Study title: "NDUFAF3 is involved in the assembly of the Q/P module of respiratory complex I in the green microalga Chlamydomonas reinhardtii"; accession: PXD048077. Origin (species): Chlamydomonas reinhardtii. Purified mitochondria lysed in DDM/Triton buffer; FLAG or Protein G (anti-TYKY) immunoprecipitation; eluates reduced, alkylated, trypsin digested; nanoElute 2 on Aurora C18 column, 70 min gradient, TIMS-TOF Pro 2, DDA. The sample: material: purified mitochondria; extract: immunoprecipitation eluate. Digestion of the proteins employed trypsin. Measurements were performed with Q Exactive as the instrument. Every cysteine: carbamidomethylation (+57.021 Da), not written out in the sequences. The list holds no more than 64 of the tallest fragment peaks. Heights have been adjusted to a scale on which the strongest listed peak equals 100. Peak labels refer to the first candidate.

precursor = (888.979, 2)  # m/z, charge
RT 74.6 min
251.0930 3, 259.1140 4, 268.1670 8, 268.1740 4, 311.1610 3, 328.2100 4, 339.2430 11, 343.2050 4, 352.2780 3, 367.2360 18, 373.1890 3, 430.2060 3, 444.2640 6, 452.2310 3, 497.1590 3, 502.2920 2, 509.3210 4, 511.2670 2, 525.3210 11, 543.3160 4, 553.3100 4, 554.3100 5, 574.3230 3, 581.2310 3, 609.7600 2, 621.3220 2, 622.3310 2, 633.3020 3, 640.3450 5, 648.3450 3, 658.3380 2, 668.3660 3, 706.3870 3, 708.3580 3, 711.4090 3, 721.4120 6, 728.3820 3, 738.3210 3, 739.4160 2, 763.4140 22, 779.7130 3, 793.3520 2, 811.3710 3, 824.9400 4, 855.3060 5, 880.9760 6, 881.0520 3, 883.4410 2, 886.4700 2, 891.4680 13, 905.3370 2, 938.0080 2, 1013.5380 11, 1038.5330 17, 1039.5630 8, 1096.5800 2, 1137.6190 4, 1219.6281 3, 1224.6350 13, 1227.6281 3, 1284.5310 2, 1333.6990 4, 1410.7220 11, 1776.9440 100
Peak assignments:
- 268.1670: b3+
- 343.2050: y3+
- 367.2360: b4+
- 373.1890: int. VWS
- 430.2060: int. GVWS
- 444.2640: y4+
- 511.2670: y9-NH3++
- 525.3210: y5-H2O+
- 543.3160: y5+
- 553.3100: b5+
- 622.3310: b6-H2O+
- 640.3450: b6+
- 706.3870: y6+
- 721.4120: b7-H2O+
- 739.4160: b7+
- 763.4140: y7+
- 886.4700: b8+
- 891.4680: y8+
- 1038.5330: y9+
- 1137.6190: y10+
- 1224.6350: y11+
- 1333.6990: b12+
- 1410.7220: y12+
- 1776.9440: precursor+
Best candidate: PIGVWSVFQGYVTPAR
Match confidence: firm, 99%
Elemental formula: C85H125N21O21 | Source protein: Mitochondrial ubiquinol-cytochrome c oxidoreductase subunit 10 (CHLRE_09g409150v5, A8J4K5) | Neutral mass: 1775.943 Da | Stretches of unproven order: P1-G3, P14-R16